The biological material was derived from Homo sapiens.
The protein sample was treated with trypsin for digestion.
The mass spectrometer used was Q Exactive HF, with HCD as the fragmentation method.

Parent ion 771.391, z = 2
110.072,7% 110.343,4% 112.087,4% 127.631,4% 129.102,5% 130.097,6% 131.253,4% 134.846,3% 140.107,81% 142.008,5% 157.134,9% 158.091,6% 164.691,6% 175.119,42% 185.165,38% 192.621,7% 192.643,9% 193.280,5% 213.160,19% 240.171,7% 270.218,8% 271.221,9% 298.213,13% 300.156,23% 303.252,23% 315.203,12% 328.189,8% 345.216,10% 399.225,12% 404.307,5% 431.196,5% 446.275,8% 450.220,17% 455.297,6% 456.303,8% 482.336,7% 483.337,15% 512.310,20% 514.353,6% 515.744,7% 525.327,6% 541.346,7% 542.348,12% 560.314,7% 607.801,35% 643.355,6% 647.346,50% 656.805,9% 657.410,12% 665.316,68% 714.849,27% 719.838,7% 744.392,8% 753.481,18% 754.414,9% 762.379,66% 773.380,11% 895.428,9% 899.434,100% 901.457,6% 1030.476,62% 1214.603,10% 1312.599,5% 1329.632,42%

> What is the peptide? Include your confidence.
IVDK(prop)MHDSNTGIR [90%]

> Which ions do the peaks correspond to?
- immonium H, 110.072
- immonium R-NH3, 112.087
- y1-NH3, 158.091
- y1, 175.119
- a2, 185.165
- b2, 213.160
- internal DK(prop), 300.156
- b3, 328.189
- internal VDK(prop), 399.225
- internal DK(prop)M, 431.196
- y4, 446.275
- y8²⁺, 450.220
- b4, 512.310
- y9²⁺, 515.744
- y5, 560.314
- y10²⁺, 607.801
- b5, 643.355
- y6, 647.346
- y11-NH3²⁺, 656.805
- y11²⁺, 665.316
- y12²⁺, 714.849
- y7, 762.379
- b7, 895.428
- y8, 899.434
- y9, 1030.476
- y10, 1214.603
- y11-NH3, 1312.599
- y11, 1329.632

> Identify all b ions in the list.
b2, b3, b4, b5 and b7.